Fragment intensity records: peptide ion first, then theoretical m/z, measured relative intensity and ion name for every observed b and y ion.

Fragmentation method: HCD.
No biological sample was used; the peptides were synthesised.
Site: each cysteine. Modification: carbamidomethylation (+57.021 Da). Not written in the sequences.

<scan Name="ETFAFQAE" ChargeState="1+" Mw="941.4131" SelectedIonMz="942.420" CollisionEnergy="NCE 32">
<masses>148.060 231.098 378.166 449.203 494.225 596.271 724.330 795.367</masses>
<heights>29 24 100 87 29 24 7 7</heights>
<annotation>"y1" "b2" "b3" "b4" "y4" "b5" "b6" "b7"</annotation>
</scan>

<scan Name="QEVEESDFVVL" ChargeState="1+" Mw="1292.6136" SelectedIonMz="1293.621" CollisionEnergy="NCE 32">
<masses>258.108 357.177 486.219 615.262 817.321 964.389</masses>
<heights>100 83 50 32 59 42</heights>
<annotation>"b2" "b3" "b4" "b5" "b7" "b8"</annotation>
</scan>

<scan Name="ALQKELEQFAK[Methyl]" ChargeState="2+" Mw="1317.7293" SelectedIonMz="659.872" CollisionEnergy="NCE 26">
<masses>161.128 185.128 232.166 313.187 379.234 441.282 503.782 507.293 544.293 567.811 570.325 624.353 636.335 683.409 749.419 812.451 878.462 940.510 1006.557 1087.578 1134.615 1158.615</masses>
<heights>16 26 10 37 4 4 27 23 2 84 21 26 27 13 48 15 100 4 74 4 21 11</heights>
<annotation>"y1" "b2" "y2" "b3" "y3" "b4" "y8^2" "y4" "b9^2" "y9^2" "b5" "y10^2" "y5" "b6" "y6" "b7" "y7" "b8" "y8" "b9" "y9" "b10"</annotation>
</scan>

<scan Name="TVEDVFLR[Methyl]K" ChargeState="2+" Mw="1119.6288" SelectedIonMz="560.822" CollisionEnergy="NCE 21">
<masses>147.113 201.123 317.230 330.166 396.242 430.314 445.193 460.764 487.769 510.298 544.261 577.382 676.450 791.477 920.520 974.531</masses>
<heights>8 62 7 15 5 11 25 93 11 13 8 40 25 29 100 15</heights>
<annotation>"y1" "b2" "y2" "b3" "y6^2" "y3" "b4" "y7^2" "b8^2" "y8^2" "b5" "y4" "y5" "y6" "y7" "b8"</annotation>
</scan>

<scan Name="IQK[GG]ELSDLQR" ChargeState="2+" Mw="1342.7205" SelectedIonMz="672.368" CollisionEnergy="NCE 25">
<masses>175.119 242.150 303.178 416.262 484.288 531.289 551.796 613.330 615.826 618.321 726.414 731.405 813.446 860.447 928.473 1041.557 1102.585 1169.616 1230.644</masses>
<heights>10 40 7 15 33 14 60 11 41 40 16 37 4 61 8 5 100 6 3</heights>
<annotation>"y1" "b2" "y2" "y3" "b3" "y4" "y8^2" "b4" "y9^2" "y5" "b5" "y6" "b6" "y7" "b7" "b8" "y8" "b9" "y9"</annotation>
</scan>

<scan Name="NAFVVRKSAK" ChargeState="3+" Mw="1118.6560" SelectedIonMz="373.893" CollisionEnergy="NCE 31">
<masses>147.113 186.087 218.150 295.193 305.182 333.156 344.727 394.261 433.277 467.795 503.314 589.378 688.446 787.515</masses>
<heights>20 11 6 4 6 4 38 100 3 62 37 6 16 10</heights>
<annotation>"y1" "b2" "y2" "y5^2" "y3" "b3" "y6^2" "y7^2" "y4" "y8^2" "y9^2" "y5" "y6" "y7"</annotation>
</scan>

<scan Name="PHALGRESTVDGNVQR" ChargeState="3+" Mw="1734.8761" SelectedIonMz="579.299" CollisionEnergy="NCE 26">
<masses>235.119 573.310 582.294 659.329 688.337 715.871 751.390 819.919</masses>
<heights>35 39 9 9 9 22 100 13</heights>
<annotation>"b2" "y5" "b11^2" "y12^2" "y6" "y13^2" "y14^2" "y15^2"</annotation>
</scan>

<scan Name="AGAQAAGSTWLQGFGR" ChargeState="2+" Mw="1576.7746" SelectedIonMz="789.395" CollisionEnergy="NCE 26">
<masses>129.066 175.119 200.103 232.140 328.162 379.209 399.199 436.230 470.236 527.257 564.289 614.289 677.373 689.847 715.337 725.365 863.452 901.416 964.500 1014.500 1051.532 1108.553 1142.559 1179.591 1250.628 1346.649 1378.686</masses>
<heights>4 2 23 18 25 6 31 31 23 7 23 4 22 5 3 2 23 3 24 5 24 100 4 74 42 2 1</heights>
<annotation>"b2" "y1" "b3" "y2" "b4" "y3" "b5" "y4" "b6" "b7" "y5" "b8" "y6" "y13^2" "b9" "y14^2" "y7" "b10" "y8" "b11" "y9" "y10" "b12" "y11" "y12" "b14" "y13"</annotation>
</scan>

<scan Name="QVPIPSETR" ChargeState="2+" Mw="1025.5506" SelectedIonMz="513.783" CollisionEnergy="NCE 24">
<masses>228.134 276.167 295.151 400.219 449.753 589.294 702.378 799.431</masses>
<heights>28 2 6 23 1 48 2 100</heights>
<annotation>"b2" "y2" "y5^2" "y7^2" "y8^2" "y5" "y6" "y7"</annotation>
</scan>